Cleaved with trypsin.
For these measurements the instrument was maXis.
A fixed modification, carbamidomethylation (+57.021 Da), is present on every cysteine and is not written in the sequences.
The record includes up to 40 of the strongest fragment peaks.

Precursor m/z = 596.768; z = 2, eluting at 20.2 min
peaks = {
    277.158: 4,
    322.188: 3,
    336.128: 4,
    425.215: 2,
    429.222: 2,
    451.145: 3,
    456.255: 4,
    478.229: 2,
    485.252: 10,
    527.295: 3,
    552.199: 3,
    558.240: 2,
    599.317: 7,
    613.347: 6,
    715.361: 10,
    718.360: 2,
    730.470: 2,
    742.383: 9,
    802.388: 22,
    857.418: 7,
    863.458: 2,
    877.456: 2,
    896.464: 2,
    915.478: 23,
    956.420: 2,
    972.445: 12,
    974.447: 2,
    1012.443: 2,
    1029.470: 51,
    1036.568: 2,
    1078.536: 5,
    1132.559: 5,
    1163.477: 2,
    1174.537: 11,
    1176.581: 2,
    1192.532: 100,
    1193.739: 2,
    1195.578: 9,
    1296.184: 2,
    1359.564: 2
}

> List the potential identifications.
YGDDEKYFR (99%)

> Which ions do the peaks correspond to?
precursor (1192.532), y8 (1029.470), y7 (972.445), y3 (485.252), y5 (742.383), y6 (857.418), y4 (613.347), y2 (322.188), b4 (451.145), y8-17 (1012.443)